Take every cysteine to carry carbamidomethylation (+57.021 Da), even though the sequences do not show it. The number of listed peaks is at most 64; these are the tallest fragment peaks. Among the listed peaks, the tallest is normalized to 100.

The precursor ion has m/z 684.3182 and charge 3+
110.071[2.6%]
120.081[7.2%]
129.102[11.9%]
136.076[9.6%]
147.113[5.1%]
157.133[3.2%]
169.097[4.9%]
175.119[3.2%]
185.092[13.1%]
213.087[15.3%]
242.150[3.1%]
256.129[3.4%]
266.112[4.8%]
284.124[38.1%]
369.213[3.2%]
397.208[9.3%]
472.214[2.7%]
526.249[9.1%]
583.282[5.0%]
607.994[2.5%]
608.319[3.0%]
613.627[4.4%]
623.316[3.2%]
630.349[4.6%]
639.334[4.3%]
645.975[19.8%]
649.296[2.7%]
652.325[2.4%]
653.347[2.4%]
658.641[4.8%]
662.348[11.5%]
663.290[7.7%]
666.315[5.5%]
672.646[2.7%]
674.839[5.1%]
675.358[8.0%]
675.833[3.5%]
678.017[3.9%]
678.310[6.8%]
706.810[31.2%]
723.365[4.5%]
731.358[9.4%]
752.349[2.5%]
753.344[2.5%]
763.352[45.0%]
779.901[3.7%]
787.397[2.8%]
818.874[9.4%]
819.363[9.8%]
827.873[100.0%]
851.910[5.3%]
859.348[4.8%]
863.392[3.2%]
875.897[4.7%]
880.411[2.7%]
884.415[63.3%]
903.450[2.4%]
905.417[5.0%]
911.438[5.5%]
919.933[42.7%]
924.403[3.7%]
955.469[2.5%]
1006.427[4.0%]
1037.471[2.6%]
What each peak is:
m/z 175.119: y1
m/z 731.358: y6
m/z 583.282: y9^2
m/z 663.290: y10^2
m/z 706.810: y11^2
m/z 763.352: y12^2
m/z 827.873: y13^2
m/z 884.415: y14^2
m/z 919.933: y15^2
m/z 613.627: y15^3
m/z 645.975: y16^3
m/z 213.087: b2
m/z 284.124: b3
m/z 397.208: b4
m/z 526.249: b5
m/z 639.334: b6
m/z 818.874: y13-18^2
m/z 819.363: y13-17^2
m/z 875.897: y14-17^2
m/z 266.112: b3-18
m/z 185.092: a2
m/z 256.129: a3
m/z 369.213: a4
m/z 678.310: precursor-18^3
m/z 169.097: PA internal
m/z 110.071: imm H
m/z 120.081: imm F
m/z 136.076: imm Y
Sequence: DPALELSCYRDHQFSGR (99%)
Mods: only the fixed ones | Molecular formula: C87H131N27O29S | Intensity explained: 77% | Backbone bonds with an ion: 10 of 16 | Order taken from the database: Y9-D11, H12-G16

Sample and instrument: Recorded for this sample: run type: standard. Fragmentation was done with HCD. Origin: chemical peptide synthesis.